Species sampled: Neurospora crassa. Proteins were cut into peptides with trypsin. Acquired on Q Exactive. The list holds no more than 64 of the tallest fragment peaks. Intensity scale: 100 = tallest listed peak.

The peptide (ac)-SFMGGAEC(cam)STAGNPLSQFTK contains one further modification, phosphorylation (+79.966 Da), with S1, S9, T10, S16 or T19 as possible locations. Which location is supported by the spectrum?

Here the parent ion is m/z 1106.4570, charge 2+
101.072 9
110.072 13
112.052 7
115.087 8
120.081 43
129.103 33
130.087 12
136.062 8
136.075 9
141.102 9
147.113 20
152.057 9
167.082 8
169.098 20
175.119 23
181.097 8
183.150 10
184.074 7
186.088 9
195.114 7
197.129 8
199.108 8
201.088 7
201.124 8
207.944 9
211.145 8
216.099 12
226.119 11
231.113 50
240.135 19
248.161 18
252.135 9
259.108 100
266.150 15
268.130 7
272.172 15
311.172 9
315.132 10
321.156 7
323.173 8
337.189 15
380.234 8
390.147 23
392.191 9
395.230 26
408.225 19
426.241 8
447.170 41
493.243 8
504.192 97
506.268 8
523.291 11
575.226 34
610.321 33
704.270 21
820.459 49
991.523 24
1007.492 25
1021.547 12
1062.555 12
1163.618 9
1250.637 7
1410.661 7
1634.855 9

Site = S1; peptide = (ac)-S(ph)FMGGAEC(cam)STAGNPLSQFTK. The fragment evidence, y12 at 1250.637 and y13 at 1410.661, agrees with S1 but not with S9. It is S1, and not T10, that fits y11 at 1163.618, y12 at 1250.637 and y13 at 1410.661. What is seen for y5 at 610.321, y7 at 820.459 and y9 at 991.523 fits S1 and does not fit S16.

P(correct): 0.99
Fragment assignments: y1 147.113, y2 248.161, y3 395.230, y4 523.291, y5 610.321, y7 820.459, y9 991.523, y10 1062.555, y11 1163.618, y12 1250.637, y13 1410.661, y1-H2O 129.103, y1-NH3 130.087, b2-H3PO4 259.108, b3-H3PO4 390.147, b4-H3PO4 447.170, b5-H3PO4 504.192, b6-H3PO4 575.226, b7-H3PO4 704.270, PL-CO internal 183.150, GGA internal 186.088, AE internal 201.088, LS internal 201.124, PL internal 211.145, SQ internal 216.099, GGAE internal 315.132, Q immonium 101.072, F immonium 120.081